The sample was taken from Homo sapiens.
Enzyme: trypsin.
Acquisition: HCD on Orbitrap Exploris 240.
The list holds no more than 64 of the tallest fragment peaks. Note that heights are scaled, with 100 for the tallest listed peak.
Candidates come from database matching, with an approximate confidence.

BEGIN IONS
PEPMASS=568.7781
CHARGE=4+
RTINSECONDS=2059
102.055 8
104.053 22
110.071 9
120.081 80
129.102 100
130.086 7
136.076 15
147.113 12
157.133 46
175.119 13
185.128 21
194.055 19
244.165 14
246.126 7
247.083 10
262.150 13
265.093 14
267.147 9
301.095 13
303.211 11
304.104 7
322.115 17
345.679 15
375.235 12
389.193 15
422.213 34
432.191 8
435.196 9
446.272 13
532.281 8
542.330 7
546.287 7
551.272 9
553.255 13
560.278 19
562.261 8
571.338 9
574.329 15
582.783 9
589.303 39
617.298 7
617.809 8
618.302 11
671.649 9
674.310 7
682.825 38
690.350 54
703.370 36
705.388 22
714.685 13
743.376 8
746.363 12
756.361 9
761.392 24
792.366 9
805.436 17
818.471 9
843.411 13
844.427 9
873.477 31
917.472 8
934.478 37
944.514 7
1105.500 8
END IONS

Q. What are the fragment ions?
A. {"y1": 147.113, "y2": 303.211, "y4": 532.281, "y5": 589.303, "y6": 690.350, "y6²⁺": 345.679, "y7": 761.392, "y17³⁺": 671.649, "b4": 432.191, "b9²⁺": 582.783, "b10²⁺": 618.302, "b11²⁺": 682.825, "b12²⁺": 756.361, "y1-H2O": 129.102, "y1-NH3": 130.086, "y7-H2O": 743.376, "b11-NH3²⁺": 674.310, "E immonium": 102.055, "M immonium": 104.053, "H immonium": 110.071, "F immonium": 120.081, "Y immonium": 136.076}

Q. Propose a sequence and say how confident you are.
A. MKGDYHRYLAEFATGNDRK
Match probability: 99%

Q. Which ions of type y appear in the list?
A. y1, y2, y4, y5, y6, y7 and y17.

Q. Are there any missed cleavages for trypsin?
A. n = 3; after K2, R7 and R18.

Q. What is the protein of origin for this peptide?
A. 14-3-3 protein epsilon (YWHAE, P62258), residues 124 to 142.

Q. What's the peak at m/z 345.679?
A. The signal at m/z 345.679 corresponds to y6²⁺, namely the last 6 residues (TGNDRK), charge 2+.